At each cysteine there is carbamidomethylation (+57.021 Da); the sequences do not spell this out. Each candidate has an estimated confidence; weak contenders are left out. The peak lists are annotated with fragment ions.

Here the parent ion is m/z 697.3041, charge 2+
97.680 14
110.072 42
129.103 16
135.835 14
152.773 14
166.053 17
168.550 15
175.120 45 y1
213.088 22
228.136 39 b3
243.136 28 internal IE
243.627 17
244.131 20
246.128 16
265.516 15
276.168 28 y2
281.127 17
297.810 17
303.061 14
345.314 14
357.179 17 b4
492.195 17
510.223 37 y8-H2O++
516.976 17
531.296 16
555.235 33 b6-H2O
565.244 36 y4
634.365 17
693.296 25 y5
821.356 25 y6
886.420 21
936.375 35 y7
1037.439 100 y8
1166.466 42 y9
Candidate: GGIETDQQCETR
Assignment confidence: firm, 99%
Mass error: -0.2 ppm; Explained intensity: 57%; Backbone bonds with an ion: 8 of 11; Residues whose order the peaks leave open: G1-I3, C9-E10

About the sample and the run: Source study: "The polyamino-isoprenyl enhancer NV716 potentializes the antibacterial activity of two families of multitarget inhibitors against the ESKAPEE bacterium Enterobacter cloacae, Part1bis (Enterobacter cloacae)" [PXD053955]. This sample is of Enterobacter cloacae origin. The sample: strain: ATCC 23355; material: cell lysate; extract: streptavidin enrichment of click-labelled proteins. Enzyme: trypsin. For these measurements the instrument was Q Exactive Plus. Fragment peaks have been charge-reduced to 1+ wherever their charge could be determined.